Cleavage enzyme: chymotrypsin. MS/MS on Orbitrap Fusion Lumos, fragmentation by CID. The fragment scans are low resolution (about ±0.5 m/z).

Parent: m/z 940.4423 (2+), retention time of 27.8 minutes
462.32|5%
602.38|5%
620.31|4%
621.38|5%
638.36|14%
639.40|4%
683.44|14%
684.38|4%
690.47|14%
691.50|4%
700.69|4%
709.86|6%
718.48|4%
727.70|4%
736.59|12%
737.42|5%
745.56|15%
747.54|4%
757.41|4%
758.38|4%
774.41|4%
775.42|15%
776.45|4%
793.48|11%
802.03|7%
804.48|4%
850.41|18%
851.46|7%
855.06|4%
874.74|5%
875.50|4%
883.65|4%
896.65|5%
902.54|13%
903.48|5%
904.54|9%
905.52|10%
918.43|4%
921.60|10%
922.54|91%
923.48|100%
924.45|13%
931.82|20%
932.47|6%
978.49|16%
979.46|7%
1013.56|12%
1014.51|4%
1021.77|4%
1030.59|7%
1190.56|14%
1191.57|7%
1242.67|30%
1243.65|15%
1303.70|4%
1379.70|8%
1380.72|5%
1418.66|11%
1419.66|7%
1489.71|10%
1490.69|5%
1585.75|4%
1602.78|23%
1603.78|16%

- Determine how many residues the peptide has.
  Residues: 17.

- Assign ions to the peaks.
  462.32 is y(4)+ | 690.47 is y(6)+ +LD | 902.54 is y(8)+ +PD | 1030.59 is y(9)+ +Q | 1242.67 is y(11)+ +PD | 1379.70 is y(12)+ +H | 804.48 is y(14)++ +LD | 855.06 is y(15)++ +T | 883.65 is y(16)++ +G | 638.36 is b(6)+ | 850.41 is b(8)+ +PD | 978.49 is b(9)+ +Q | 1190.56 is b(11)+ +PD | 1303.70 is b(12)+ +L | 1418.66 is b(13)+ +D | 1489.71 is b(14)+ +A | 745.56 is b(14)++ | 1602.78 is b(15)+ +I | 1013.56 is y(9)-NH3+ | 620.31 is b(6)-H2O+ | 621.38 is b(6)-NH3+ | 718.48 is b(7)-NH3+ | 1585.75 is b(15)-NH3+ | 931.82 is precursor-H2O++ | 639.40 is b(6)+ isotope | 691.50 is y(6)+ isotope | 851.46 is b(8)+ isotope | 903.48 is y(8)+ isotope | 979.46 is b(9)+ isotope | 1014.51 is y(9)-NH3+ isotope | 1191.57 is b(11)+ isotope | 1243.65 is y(11)+ isotope | 1380.72 is y(12)+ isotope | 1419.66 is b(13)+ isotope | 1490.69 is b(14)+ isotope | 1603.78 is b(15)+ isotope

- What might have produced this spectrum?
  NGTLDHPDQPDLDAIKM
Confidence in the match: 0.99
Close rivals: -

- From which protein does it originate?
  CUGBP Elav-like family member 1 (CELF1, Q92879), residues 2 to 18.

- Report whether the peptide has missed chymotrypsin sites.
  Cleavage was missed after L4 and L12, for a total of 2.

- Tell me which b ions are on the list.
  b6, b8, b9, b11, b12, b13, b14 and b15.